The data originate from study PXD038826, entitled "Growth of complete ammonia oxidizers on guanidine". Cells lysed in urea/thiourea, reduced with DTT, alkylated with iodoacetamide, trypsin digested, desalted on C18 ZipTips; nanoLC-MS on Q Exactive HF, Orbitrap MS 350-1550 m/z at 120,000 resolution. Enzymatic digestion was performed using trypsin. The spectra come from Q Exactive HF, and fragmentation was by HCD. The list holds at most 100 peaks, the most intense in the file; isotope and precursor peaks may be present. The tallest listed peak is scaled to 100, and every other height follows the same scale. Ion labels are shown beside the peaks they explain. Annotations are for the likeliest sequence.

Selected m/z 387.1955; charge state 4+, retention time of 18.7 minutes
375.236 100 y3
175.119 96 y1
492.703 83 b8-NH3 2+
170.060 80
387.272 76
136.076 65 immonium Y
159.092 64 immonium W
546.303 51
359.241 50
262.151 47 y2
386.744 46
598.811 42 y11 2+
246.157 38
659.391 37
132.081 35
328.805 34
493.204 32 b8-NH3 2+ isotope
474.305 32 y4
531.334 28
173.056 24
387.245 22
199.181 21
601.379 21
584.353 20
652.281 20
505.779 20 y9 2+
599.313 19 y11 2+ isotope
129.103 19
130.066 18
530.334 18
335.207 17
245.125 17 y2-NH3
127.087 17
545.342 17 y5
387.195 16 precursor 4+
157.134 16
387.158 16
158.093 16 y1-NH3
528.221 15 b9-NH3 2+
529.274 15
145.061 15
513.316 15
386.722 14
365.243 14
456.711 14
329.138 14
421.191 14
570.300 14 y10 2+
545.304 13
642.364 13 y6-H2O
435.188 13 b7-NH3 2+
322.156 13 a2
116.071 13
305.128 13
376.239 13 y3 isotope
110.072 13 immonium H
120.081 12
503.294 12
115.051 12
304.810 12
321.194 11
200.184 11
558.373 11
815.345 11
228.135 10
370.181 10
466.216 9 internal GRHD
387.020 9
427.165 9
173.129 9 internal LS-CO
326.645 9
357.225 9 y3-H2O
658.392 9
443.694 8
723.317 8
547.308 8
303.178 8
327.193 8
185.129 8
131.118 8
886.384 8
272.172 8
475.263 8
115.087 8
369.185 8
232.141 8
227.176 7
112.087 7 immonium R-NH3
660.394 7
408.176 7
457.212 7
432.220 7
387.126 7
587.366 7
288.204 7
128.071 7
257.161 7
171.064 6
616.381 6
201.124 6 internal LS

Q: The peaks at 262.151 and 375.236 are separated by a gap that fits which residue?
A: Delta = 113.085; match: leucine or isoleucine (L/I) (residue mass 113.084).

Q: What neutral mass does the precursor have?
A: A neutral mass of 1544.753 Da follows from (m/z − 1.00728) × 4.

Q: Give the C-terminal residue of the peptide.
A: Arginine, symbol R.

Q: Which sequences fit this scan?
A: WYGEGRHDAVLSR
Assignment confidence: 0.99
Other possibilities: none found

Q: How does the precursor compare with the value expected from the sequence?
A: That is an error of +2.9 ppm, since the calculated m/z is 387.1944.

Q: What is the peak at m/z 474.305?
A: Peak m/z 474.305 -> y4: the last 4 residues (VLSR), charge 1+.

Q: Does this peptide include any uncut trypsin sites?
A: 1, on the C-terminal side of R6.